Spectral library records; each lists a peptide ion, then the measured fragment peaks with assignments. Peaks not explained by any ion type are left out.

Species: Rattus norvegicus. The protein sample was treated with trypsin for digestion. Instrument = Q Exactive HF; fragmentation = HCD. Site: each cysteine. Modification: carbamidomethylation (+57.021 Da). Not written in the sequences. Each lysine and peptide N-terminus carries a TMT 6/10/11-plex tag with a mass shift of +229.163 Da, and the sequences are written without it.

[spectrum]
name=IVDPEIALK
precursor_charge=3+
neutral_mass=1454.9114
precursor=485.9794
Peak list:
102.056;12[immonium E] 157.134;11[internal IA-CO] 185.129;8[internal IA] 227.103;8[internal PE] 230.171;35[whole tag]
315.260;5[a_1] 343.255;14[b_1] 376.276;99[y_1] 442.324;32[b_2] 489.361;65[y_2]
557.349;62[b_3] 560.397;67[y_3] 654.405;11[b_4] 673.483;12[y_4] 755.456;15[a_5]
783.447;100[b_5]
Estimated probability: 0.99

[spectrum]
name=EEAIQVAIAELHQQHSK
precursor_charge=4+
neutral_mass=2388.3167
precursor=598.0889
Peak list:
101.072;27[immonium Q] 110.072;18[immonium H] 157.134;12[internal AI-CO] 185.128;9[internal AI] 230.170;16[whole tag]
242.151;5[internal IQ] 266.125;4[internal HQ] 314.173;6[internal EAI] 376.276;27[y_1] 463.310;25[y_2]
488.257;18[b_2] 497.278;23[y_6^2+] 531.301;5[a_3] 553.818;17[y_7^2+] 559.294;100[b_3]
600.369;24[y_3] 609.831;5[y_8-NH3^2+] 618.347;12[y_8^2+] 644.386;7[a_4] 645.353;7[y_9-NH3^2+]
653.859;43[y_9^2+] 672.378;74[b_4] 701.393;5[y_10-H2O^2+] 710.403;39[y_10^2+] 728.421;18[y_4]
745.922;33[y_11^2+] 772.441;6[a_5] 795.455;14[y_12^2+] 795.954;15[y_12^2+ isotope] 800.437;77[b_5]
839.462;6[y_5-NH3] 856.482;17[y_5] 899.511;9[b_6] 970.545;13[b_7] 993.545;12[y_6]
Estimated probability: 0.99

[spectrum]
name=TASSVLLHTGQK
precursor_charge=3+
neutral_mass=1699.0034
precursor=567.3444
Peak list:
101.072;5[immonium Q] 110.072;100[immonium H] 230.171;61[whole tag] 239.115;10[internal HT] 251.152;4[internal LH]
376.277;37[y_1] 391.230;20[y_5-H2O^2+] 400.236;21[y_5^2+] 402.254;5[b_2] 487.309;5[y_2-NH3]
504.334;11[y_2] 519.814;8[b_8^2+] 561.352;72[y_3] 561.674;21[prec-NH3^3+] 570.338;7[b_9^2+]
576.314;20[b_4] 644.388;4[y_4-H2O] 657.381;6[b_5-H2O] 662.406;58[y_4] 675.390;45[b_5]
781.455;6[y_5-H2O] 788.473;62[b_6] 799.460;20[y_5] 901.556;46[b_7]
Estimated probability: 0.99

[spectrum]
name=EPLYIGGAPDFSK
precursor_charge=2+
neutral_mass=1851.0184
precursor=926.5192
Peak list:
183.150;4[internal PL-CO] 211.145;8[internal PL] 230.171;42[whole tag] 331.219;25[a_1] 359.213;100[b_1]
374.210;11[internal PLY] 376.276;26[y_1] 456.267;6[b_2] 463.308;11[y_2] 541.355;6[a_3]
569.352;21[b_3] 610.378;42[y_3] 704.421;7[a_4] 732.415;39[b_4] 747.419;8[y_12^2+]
817.507;3[a_5] 822.458;54[y_5] 845.499;25[b_5] 893.502;8[y_6] 902.523;6[b_6]
917.510;8[prec-H2O^2+] 950.517;11[y_7] 959.543;9[b_7] 1007.538;51[y_8] 1030.583;21[b_8]
1120.625;25[y_9] 1242.664;13[b_10] 1283.688;12[y_10] 1476.764;3[b_12] 1493.823;36[y_12]
Estimated probability: 0.99